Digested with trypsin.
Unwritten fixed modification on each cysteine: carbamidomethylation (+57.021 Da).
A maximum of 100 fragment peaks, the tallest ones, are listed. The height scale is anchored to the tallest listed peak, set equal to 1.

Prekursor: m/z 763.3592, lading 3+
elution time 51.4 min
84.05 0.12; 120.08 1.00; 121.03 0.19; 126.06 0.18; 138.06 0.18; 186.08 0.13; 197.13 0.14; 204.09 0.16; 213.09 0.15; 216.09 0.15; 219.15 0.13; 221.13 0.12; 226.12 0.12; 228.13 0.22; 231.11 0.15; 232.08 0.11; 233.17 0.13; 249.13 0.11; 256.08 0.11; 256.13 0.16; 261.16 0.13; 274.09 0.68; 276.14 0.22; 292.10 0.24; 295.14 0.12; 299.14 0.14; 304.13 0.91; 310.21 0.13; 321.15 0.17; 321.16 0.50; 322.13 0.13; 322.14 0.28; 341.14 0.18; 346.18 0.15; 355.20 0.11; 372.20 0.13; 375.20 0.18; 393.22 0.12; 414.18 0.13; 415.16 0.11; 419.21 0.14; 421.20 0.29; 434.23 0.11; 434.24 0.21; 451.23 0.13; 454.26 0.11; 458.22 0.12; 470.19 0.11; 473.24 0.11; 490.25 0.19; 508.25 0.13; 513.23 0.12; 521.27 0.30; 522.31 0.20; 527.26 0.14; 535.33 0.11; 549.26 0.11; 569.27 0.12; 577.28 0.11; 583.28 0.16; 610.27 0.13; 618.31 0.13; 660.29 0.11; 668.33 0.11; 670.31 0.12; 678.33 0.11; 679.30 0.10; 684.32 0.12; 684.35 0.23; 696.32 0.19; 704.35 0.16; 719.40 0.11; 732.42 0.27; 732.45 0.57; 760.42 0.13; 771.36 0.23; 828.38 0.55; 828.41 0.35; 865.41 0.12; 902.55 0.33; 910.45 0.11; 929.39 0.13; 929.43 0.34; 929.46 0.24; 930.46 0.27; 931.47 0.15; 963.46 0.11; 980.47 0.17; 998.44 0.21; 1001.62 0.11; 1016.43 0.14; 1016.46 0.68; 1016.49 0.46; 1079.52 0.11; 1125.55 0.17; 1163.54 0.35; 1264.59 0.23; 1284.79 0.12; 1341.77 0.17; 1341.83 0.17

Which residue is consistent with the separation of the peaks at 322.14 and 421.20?
The gap is 99.06, which matches valine (V), residue mass 99.07.

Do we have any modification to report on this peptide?
Yes. Mods: oxidation on M19.

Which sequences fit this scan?
SSFVQFLTNTFSTGSYNLM[Oxidation]K [almost certain, 99%]

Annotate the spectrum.
F immonium	120.08
y2-H2O	276.14
b3-H2O	304.13
b3	322.14
internal FVQ	375.20
b4	421.20
y4	521.27
b5	549.26
b6-H2O	678.33
b6-NH3	679.30
y5	684.35
b6	696.32
y6	771.36
y7	828.38
b8	910.45
y8	929.43
y9-H2O	998.44
y9	1016.46
b10	1125.55
y10	1163.54
y11	1264.59

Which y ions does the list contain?
y4, y5, y6, y7, y8, y9, y10 and y11.